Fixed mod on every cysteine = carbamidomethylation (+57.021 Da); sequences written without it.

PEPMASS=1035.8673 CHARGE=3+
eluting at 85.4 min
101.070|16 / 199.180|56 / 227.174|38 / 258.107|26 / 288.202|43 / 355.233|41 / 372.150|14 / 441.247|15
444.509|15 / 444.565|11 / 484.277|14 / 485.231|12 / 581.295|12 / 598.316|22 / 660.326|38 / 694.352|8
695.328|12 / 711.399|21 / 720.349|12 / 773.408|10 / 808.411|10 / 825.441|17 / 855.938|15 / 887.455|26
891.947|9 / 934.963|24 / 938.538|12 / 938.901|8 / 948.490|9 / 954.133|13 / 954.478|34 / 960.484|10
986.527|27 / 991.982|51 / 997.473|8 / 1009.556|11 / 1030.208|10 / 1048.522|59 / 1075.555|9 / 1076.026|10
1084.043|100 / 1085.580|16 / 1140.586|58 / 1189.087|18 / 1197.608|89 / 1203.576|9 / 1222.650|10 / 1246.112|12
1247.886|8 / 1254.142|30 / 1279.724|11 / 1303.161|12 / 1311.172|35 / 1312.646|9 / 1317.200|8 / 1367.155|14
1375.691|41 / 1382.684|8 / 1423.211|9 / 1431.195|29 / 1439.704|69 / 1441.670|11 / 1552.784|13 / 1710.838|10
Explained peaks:
  288.202 y(2)
  660.326 y(6)
  773.408 y(7)
  887.455 y(8)
  986.527 y(9)
  1085.580 y(10)
  1222.650 y(11)
  1382.684 y(12)
  1439.704 y(13)
  720.349 y(13)²⁺
  1552.784 y(14)
  1710.838 y(16)
  855.938 y(16)²⁺
  934.963 y(18)²⁺
  991.982 y(19)²⁺
  1048.522 y(20)²⁺
  1084.043 y(21)²⁺
  1140.586 y(22)²⁺
  1197.608 y(23)²⁺
  1254.142 y(24)²⁺
  1311.172 y(25)²⁺
  1375.691 y(26)²⁺
  227.174 b(2)
  355.233 b(3)
  484.277 b(4)
  598.316 b(5)
  711.399 b(6)
  825.441 b(7)
  938.538 b(8)
  1009.556 b(9)
  1189.087 y(23)-NH3²⁺
  1431.195 y(27)-NH3²⁺
  581.295 b(5)-NH3
  808.411 b(7)-NH3
  199.180 a(2)
  258.107 QE internal
  372.150 QEN internal
  485.231 IQEN internal
  101.070 imm Q
Putative IDs:
1. IIQENLNLALNSASAIGCHVVNIGAEDLR via the M+1 peak | fairly confident
Modifications: only the fixed ones | Elemental formula: C132H222N40O44S | Monoisotopic mass: 3103.6084 Da | Intensity explained: 80% | Source protein: Plastin-3 (PLS3, P13797) | Order not fixed by the main ion series: S12-A13, S14-A15, G24-D27, L28-R29

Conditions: Material from Homo sapiens was analysed. The fragmentation method was HCD.